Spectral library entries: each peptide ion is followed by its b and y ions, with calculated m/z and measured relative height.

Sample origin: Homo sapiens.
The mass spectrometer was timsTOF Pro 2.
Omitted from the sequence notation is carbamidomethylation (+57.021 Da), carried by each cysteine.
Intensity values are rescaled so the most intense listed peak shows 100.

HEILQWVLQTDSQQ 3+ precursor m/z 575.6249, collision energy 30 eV
380.19 | 52 b3;
404.21 | 52 b6++;
453.75 | 100 b7++;
493.28 | 65 b4;
578.24 | 35 y5;
621.34 | 88 b5;
807.41 | 75 b6;
906.48 | 38 b7;
1019.57 | 49 b8;
1147.63 | 60 b9

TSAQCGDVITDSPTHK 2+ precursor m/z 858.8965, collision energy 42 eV
385.22 | 64 y3;
482.27 | 33 y4;
569.30 | 37 y5;
684.33 | 100 y6;
785.38 | 25 y7;
819.33 | 19 b8;
898.46 | 60 y8;
997.53 | 15 y9;
1112.56 | 46 y10;
1169.58 | 51 y11;
1329.61 | 63 y12

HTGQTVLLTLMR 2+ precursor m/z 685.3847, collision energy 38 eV
296.14 | 14 b3;
306.16 | 54 y2;
419.24 | 91 y3;
424.19 | 76 b4;
520.29 | 58 y4;
525.24 | 18 b5;
624.31 | 30 b6;
633.38 | 43 y5;
737.39 | 37 b7;
746.46 | 96 y6;
845.53 | 100 y7;
850.48 | 19 b8;
946.58 | 44 y8;
1064.61 | 35 b10;
1131.66 | 53 y10;
1232.70 | 71 y11

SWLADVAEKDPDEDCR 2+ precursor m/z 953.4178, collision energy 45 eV
335.15 | 88 y2;
387.20 | 71 b3;
450.18 | 73 y3;
458.24 | 43 b4;
573.27 | 66 b5;
579.22 | 36 y4;
672.34 | 54 b6;
791.30 | 71 y6;
872.41 | 47 b8;
906.33 | 100 y7;
1034.42 | 58 y8;
1115.54 | 16 b10;
1234.50 | 55 y10;
1519.63 | 55 y13

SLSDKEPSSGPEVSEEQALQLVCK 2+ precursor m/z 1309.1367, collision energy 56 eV
519.30 | 72 y4;
660.32 | 86 b6;
757.37 | 29 b7;
844.40 | 88 b8;
931.44 | 100 b9;
959.53 | 89 y8

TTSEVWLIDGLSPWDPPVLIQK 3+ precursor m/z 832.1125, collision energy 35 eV
388.26 | 33 y3;
397.76 | 38 y7++;
419.18 | 36 b4;
518.25 | 30 b5;
548.31 | 36 y9++;
596.84 | 55 y10++;
640.36 | 100 y11++;
696.90 | 25 y12++;
697.46 | 15 y6;
704.33 | 35 b6;
794.51 | 43 y7;
817.41 | 25 b7;
896.01 | 41 y16++;
909.54 | 19 y8;
930.49 | 11 b8;
1095.62 | 26 y9;
1102.54 | 27 b10;
1192.67 | 28 y10;
1215.63 | 29 b11;
1279.70 | 20 y11;
1302.66 | 22 b12

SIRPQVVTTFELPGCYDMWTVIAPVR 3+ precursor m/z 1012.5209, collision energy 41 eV
371.24 | 18 y3;
442.28 | 44 y4;
491.79 | 69 b9++;
555.36 | 71 y5;
565.32 | 35 b10++;
629.84 | 100 b11++;
654.43 | 21 y6;
681.40 | 18 b6;
686.39 | 18 b12++;
755.48 | 15 y7;
763.42 | 30 b14++;
832.90 | 59 y14++;
843.44 | 22 b15++;
881.52 | 17 b8;
889.44 | 43 y15++;
941.56 | 24 y8;
982.48 | 19 b17++;
982.57 | 11 b9;
1072.60 | 30 y9;
1187.62 | 27 y10;
1258.68 | 32 b11;
1291.64 | 10 y22++;
1333.16 | 5 b23++;
1371.76 | 18 b12;
1567.74 | 15 y13;
1664.79 | 18 y14

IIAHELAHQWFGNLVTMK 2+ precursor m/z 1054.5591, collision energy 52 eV
379.20 | 69 y3;
435.27 | 78 b4;
478.27 | 93 y4;
564.31 | 100 b5;
677.40 | 51 b6;
748.44 | 75 b7;
762.42 | 79 y7;
885.49 | 67 b8;
1013.55 | 70 b9;
1095.57 | 45 y9;
1199.63 | 55 b10;
1517.76 | 7 b13

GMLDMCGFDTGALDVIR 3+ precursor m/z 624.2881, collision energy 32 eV
615.38 | 63 y5;
686.42 | 100 y6;
708.25 | 96 b6;
743.44 | 75 y7;
959.52 | 58 y9;
1484.59 | 83 b14

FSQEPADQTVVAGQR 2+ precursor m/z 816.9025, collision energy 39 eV
360.20 | 64 y3;
431.24 | 51 y4;
492.21 | 49 b4;
530.30 | 100 y5;
629.37 | 36 y6;
660.30 | 31 b6;
730.42 | 51 y7;
858.48 | 37 y8;
903.38 | 34 b8;
973.51 | 24 y9;
1044.54 | 31 y10;
1141.60 | 95 y11;
1270.64 | 57 y12